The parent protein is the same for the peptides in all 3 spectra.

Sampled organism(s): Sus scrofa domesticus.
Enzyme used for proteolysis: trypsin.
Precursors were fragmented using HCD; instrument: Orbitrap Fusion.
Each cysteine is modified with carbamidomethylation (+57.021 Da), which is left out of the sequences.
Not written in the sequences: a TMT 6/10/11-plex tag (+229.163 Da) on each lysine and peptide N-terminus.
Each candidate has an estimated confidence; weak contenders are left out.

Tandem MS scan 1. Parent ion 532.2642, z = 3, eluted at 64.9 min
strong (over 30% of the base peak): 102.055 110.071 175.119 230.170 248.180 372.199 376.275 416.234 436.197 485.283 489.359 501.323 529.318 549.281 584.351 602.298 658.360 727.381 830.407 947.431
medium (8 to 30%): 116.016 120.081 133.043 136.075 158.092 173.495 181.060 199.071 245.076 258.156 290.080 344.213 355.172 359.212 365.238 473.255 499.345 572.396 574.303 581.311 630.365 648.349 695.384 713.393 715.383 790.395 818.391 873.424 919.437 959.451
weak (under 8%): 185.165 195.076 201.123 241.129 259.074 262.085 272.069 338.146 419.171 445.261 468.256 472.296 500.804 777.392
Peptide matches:
1. EGIECEVINM(+15.99)R - 0.99
Matched peaks:
mz,ion
102.055,immonium E
133.043,immonium C(cam)
158.092,y1-NH3
175.119,y1
230.170,tag ion
258.156,y2-CH4SO
359.212,b1
372.199,y3-CH4SO
416.234,b2
419.171,y3-NH3
436.197,y3
485.283,y4-CH4SO
501.323,a3
529.318,b3
549.281,y4
584.351,y5-CH4SO
630.365,a4
648.349,y5
658.360,b4
713.393,y6-CH4SO
777.392,y6
790.395,a5
818.391,b5
873.424,y7-CH4SO
919.437,a6
947.431,b6
Likely co-fragmented peptide: NEEIDEM(+15.99)IK/3 at m/z 532.28, with y1 376.275, b2 473.255, y2 489.359, b3 602.298, b4 715.383, b5 830.407, b6 959.451

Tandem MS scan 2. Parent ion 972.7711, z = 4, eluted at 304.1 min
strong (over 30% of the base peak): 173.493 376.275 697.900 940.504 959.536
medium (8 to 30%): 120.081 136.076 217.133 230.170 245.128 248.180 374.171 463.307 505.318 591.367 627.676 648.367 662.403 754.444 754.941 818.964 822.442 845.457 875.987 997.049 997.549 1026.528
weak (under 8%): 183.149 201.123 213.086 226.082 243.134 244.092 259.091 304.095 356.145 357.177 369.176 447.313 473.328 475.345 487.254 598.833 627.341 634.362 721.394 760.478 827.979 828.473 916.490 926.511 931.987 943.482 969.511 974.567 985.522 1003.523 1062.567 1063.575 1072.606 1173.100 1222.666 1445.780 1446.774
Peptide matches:
1. SAIRDNNPVVVLENELMYGVPFELPAEAQSK - 0.99
Matched peaks:
mz,ion
120.081,immonium F
136.076,immonium Y
217.133,int(PF-CO)
226.082,int(EN-H2O)
230.170,tag ion
243.134,int(LE)
244.092,int(EN)
245.128,int(PF)
357.177,int(LEN)
369.176,int(PAEA)
374.171,int(ELM)
376.275,y1
463.307,y2
473.328,a3
487.254,int(PFEL)
591.367,y3
598.833,b9^2+
648.367,b10^2+
662.403,y4
697.900,b11^2+
754.444,b12^2+
754.941,b12^2+ 13C
818.964,b13^2+
845.457,y6-NH3
875.987,b14^2+
931.987,b15-NH3^2+
940.504,b15^2+
959.536,y7
997.049,b16^2+
997.549,b16^2+ 13C
1062.567,b17^2+
1445.780,y11
1446.774,y11 13C

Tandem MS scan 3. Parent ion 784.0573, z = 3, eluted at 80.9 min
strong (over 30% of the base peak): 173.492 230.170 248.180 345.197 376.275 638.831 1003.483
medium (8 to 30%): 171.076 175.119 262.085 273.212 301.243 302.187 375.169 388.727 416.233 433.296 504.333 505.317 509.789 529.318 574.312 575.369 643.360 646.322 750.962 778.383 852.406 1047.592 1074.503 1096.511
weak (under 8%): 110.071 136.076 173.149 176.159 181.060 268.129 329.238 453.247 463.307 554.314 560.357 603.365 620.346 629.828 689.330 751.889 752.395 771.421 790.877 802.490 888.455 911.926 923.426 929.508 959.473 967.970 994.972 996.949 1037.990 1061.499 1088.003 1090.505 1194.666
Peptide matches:
1. DAINQGMDEELERDEK - 0.99
Matched peaks:
mz,ion
230.170,tag ion
345.197,b1
376.275,y1
388.727,y4^2+
416.233,b2
453.247,y5^2+
505.317,y2
509.789,y6^2+
529.318,b3
574.312,y7^2+
620.346,y3
629.828,y8-H2O^2+
638.831,y8^2+
643.360,b4
771.421,b5
778.383,prec-NH3^3+
888.455,y5-NH3
923.426,b14^2+
959.473,b7
967.970,y14^2+
994.972,y15-NH3^2+
1003.483,y15^2+
1074.503,b8

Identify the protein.
Pyruvate dehydrogenase E1 component subunit beta (PDHB, A0A8D1B2N4).

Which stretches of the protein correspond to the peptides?
DAINQGMDEELERDEK (38-53), SAIRDNNPVVVLENELMYGVPFELPAEAQSK (190-220), EGIECEVINMR (260-270).

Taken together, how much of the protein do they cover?
58 of 363 residues (16%).